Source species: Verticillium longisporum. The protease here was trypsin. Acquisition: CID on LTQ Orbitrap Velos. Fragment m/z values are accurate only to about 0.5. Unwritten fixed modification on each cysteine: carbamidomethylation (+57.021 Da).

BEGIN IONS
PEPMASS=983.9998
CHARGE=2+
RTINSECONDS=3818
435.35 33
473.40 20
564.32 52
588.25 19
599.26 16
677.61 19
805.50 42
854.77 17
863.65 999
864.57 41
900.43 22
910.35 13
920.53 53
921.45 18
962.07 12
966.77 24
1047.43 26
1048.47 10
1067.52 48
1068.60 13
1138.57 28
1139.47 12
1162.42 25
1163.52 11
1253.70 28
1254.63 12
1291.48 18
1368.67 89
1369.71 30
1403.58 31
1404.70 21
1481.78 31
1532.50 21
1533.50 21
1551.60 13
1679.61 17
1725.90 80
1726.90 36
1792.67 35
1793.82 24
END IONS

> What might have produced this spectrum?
{"LQPFIDDAFDQIEFIR": "high"}

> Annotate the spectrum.
y3: 435.35
y4: 564.32
y6: 805.50
y14++: 863.65
b8: 900.43
y7: 920.53
y7 isotope: 921.45
b9: 1047.43
b9 isotope: 1048.47
y8: 1067.52
y8 isotope: 1068.60
y9: 1138.57
y9 isotope: 1139.47
b10: 1162.42
b10 isotope: 1163.52
y10: 1253.70
y10 isotope: 1254.63
y11: 1368.67
y11 isotope: 1369.71
b12: 1403.58
b12 isotope: 1404.70
y12: 1481.78
b13: 1532.50
b13 isotope: 1533.50
y14: 1725.90
y14 isotope: 1726.90
b15: 1792.67
b15 isotope: 1793.82

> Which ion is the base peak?
The ion observed at m/z 863.65 is y14++. It represents the last 14 residues (PFIDDAFDQIEFIR), charge 2+.